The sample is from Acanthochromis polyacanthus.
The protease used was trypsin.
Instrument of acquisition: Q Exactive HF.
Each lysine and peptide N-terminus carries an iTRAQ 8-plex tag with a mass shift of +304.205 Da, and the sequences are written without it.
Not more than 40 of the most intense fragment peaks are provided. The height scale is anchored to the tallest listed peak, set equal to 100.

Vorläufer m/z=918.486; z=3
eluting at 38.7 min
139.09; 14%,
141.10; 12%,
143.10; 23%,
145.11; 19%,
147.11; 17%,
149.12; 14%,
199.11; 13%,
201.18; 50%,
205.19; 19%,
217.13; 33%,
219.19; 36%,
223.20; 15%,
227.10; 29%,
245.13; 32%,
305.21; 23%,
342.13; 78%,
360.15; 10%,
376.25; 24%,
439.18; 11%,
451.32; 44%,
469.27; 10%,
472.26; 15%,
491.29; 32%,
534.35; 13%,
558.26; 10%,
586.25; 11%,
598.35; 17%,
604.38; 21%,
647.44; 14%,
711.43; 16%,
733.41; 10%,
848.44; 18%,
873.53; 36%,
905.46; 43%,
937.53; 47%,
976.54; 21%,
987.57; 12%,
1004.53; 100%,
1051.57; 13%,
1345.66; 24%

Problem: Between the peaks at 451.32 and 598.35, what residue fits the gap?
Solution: Subtraction gives 147.03, which matches the residue mass of methionine (M) with oxidation (147.04).

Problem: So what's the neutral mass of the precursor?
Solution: 2752.436 Da [(m/z − 1.00728) × 3].

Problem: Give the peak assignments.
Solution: y1 +K 451.32 | y2 +M(ox) 598.35 | y3 +L 711.43 | y5 +PE 937.53 | y5 2+ 469.27 | y6 +N 1051.57 | b1 +W 491.29 | b2 +I 604.38 | b3 +E 733.41 | b4 +D 848.44 | b5 +G 905.46 | b6 +V 1004.53 | b9 +PED 1345.66 | y2-CH4SO 534.35 | y3-CH4SO 647.44 | y5-CH4SO 873.53 | y6-CH4SO 987.57 | a6 976.54 | int(PED) 342.13 | int(DPF) 360.15 | int(PEDP) 439.18 | int(PFLN) 472.26 | int(PEDPF) 586.25 | intact tag 305.21

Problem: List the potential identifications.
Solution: WIEDGVPEDPFLNPELM(ox)K
ID confidence: confident
Next best: -

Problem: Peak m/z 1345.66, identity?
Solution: Peak m/z 1345.66 -> b9: the first 9 residues (WIEDGVPED), charge 1+.

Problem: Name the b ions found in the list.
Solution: b1, b2, b3, b4, b5, b6 and b9.

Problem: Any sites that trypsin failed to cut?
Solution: None were missed.

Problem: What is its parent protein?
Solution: Guanine nucleotide-binding protein subunit gamma (A0A3Q1F2M9), residues 37 to 54.